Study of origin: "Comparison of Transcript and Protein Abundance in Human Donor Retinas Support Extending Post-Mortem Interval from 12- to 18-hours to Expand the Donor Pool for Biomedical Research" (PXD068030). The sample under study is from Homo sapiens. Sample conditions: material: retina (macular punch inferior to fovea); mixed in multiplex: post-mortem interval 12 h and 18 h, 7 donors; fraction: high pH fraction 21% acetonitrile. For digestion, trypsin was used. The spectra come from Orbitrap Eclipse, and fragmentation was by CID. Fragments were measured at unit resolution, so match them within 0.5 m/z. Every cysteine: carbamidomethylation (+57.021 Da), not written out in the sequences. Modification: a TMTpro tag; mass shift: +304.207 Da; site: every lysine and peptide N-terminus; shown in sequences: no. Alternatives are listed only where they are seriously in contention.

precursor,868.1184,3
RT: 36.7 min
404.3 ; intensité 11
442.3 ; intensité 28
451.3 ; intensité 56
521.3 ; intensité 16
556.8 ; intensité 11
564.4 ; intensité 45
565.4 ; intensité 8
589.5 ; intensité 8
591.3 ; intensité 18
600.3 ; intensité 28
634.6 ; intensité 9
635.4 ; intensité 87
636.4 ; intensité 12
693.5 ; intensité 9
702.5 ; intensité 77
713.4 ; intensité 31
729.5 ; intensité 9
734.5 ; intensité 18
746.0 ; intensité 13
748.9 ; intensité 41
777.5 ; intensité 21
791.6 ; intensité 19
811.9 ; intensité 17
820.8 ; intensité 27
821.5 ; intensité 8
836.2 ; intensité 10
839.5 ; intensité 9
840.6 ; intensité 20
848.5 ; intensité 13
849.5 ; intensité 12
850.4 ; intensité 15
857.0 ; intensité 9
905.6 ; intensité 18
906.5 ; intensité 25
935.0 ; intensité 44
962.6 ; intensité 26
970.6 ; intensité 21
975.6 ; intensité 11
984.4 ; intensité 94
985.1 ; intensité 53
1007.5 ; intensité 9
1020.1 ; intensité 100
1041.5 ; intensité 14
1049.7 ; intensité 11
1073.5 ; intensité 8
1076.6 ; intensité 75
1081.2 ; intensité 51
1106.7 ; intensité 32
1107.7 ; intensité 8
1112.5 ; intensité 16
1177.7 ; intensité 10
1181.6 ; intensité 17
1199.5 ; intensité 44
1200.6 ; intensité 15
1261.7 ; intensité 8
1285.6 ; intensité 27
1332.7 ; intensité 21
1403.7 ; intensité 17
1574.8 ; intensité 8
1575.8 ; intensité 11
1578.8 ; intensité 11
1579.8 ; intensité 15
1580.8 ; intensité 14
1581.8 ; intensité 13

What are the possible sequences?
HPGGGESDASPEAGSGGGGVALK (confidence 0.99)

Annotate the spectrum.
442.3 is b1, 451.3 is y1, 521.3 is b2-H2O or b8^2, 556.8 is b9^2, 564.4 is y2, 565.4 is y2 iso1, 589.5 is y11^2, 600.3 is b10^2, 635.4 is y3, 636.4 is y3 iso1, 693.5 is y13-H2O^2, 702.5 is y13^2, 713.4 is b12^2, 734.5 is y4, 746.0 is y14^2, 748.9 is b13^2, 777.5 is b14^2, 791.6 is y5, 811.9 is b15-H2O^2, 820.8 is b15^2, 840.6 is b16-H2O^2, 848.5 is y6, 905.6 is y7, 906.5 is b18^2, 935.0 is b19^2, 962.6 is y8, 975.6 is y19^2 or b20-H2O^2, 984.4 is b20^2, 1020.1 is b21^2, 1041.5 is b8, 1049.7 is y9, 1076.6 is b22^2, 1081.2 is y22^2, 1106.7 is y10, 1107.7 is y10 iso1, 1112.5 is b9, 1177.7 is y11, 1181.6 is b10-H2O, 1199.5 is b10, 1200.6 is b10 iso1, 1403.7 is y13

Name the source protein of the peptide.
Large neutral amino acids transporter small subunit 2 (SLC7A8, Q9UHI5), residues 15 to 37.

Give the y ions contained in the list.
y1, y2, y3, y4, y5, y6, y7, y8, y9, y10, y11, y13, y14 and y22.

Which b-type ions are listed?
b1, b8, b9, b10, b12, b13, b14, b15, b18, b19, b20, b21 and b22.